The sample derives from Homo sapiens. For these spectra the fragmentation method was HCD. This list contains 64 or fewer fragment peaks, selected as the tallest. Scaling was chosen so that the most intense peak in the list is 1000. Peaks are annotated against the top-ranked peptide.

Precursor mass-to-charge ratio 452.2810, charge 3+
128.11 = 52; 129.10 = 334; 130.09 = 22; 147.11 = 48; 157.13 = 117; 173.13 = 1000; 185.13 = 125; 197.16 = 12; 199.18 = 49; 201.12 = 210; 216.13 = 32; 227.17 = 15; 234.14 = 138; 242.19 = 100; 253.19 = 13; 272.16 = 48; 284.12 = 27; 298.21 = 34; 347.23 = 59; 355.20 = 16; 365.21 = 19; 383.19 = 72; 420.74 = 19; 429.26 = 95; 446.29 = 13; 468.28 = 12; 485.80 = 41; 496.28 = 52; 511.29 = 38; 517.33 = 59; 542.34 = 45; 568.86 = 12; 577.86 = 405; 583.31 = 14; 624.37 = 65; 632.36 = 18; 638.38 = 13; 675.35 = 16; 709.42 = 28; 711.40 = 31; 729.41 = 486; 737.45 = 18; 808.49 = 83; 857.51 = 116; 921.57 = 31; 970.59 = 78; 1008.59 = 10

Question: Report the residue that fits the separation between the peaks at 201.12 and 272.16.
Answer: The gap comes to 71.04. The residue that fits is alanine (A), residue mass 71.04.

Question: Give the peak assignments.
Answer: 147.11 is y(1) | 234.14 is y(2) | 347.23 is y(3) | 446.29 is y(4) | 517.33 is y(5) | 632.36 is y(6) | 729.41 is y(7) | 365.21 is y(7)²⁺ | 857.51 is y(8) | 429.26 is y(8)²⁺ | 970.59 is y(9) | 485.80 is y(9)²⁺ | 542.34 is y(10)²⁺ | 577.86 is y(11)²⁺ | 201.12 is b(2) | 272.16 is b(3) | 129.10 is y(1)-H2O | 130.09 is y(1)-NH3 | 216.13 is y(2)-H2O | 711.40 is y(7)-H2O | 420.74 is y(8)-NH3²⁺ | 568.86 is y(11)-H2O²⁺ | 173.13 is a(2) | 157.13 is internal IA-CO | 185.13 is internal IA | 199.18 is internal II-CO | 227.17 is internal II | 242.19 is internal IK | 284.12 is internal PDA | 298.21 is internal IAI | 383.19 is internal PDAV | 496.28 is internal PDAVI | 583.31 is internal PDAVIS

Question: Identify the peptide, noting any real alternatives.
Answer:
1. SIAIIKPDAVISK (99%)

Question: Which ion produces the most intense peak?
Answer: You are looking at a(2) at m/z 173.13, which corresponds to the first 2 residues (SI), charge 1+, minus CO.

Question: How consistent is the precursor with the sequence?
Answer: Taking 452.2817 as the calculated m/z, the error equals -1.5 ppm.

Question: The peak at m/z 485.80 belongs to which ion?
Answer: The ion y(9)²⁺ accounts for m/z 485.80: the last 9 residues (IKPDAVISK), charge 2+.

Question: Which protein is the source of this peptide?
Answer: Thioredoxin domain-containing protein 3 (NME8, Q8N427), residues 156 to 168.